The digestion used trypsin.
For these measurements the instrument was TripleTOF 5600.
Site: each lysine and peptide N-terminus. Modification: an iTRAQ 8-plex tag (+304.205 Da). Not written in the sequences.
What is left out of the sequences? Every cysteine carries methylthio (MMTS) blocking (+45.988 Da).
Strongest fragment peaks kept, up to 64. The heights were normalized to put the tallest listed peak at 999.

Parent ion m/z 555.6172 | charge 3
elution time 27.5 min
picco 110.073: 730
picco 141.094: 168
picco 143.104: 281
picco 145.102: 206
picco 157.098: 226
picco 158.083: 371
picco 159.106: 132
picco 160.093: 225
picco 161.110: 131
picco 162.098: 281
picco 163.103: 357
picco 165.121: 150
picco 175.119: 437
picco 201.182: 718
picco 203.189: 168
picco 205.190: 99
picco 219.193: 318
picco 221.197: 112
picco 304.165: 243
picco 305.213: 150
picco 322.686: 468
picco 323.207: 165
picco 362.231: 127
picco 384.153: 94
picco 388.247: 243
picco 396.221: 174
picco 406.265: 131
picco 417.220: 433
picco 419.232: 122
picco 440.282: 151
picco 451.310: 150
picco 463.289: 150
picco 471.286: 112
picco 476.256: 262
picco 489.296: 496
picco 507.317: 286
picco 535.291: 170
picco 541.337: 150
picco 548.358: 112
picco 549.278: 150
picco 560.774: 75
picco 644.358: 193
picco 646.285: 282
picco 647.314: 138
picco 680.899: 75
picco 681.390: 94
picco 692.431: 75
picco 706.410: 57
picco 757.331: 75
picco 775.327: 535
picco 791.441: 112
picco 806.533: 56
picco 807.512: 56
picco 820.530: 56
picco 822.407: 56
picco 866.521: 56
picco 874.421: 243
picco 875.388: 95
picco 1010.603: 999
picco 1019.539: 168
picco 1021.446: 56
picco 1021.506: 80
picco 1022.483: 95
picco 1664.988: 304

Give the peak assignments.
ion	m/z
y1 +R	175.119
y4 +AGN	417.220
y7 +GGD	646.285
y8 +E	775.327
b1 +T	406.265
b2 +T	507.317
b3 +H	644.358
b3^2	322.686
b4 +F	791.441
b4^2	396.221
b6 +VE	1019.539
y8-H2O	757.331
b2-H2O	489.296
imm. H	110.073
cleaved tag	305.213

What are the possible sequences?
TTHFVEGGDAGNR, 0.99

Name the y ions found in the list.
y1, y4, y7 and y8.

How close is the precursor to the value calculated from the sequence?
The computed m/z is 555.6146; the error is therefore +4.6 ppm.

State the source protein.
Large ribosomal subunit protein uL30 (RPL7, P18124), residues 224 to 236.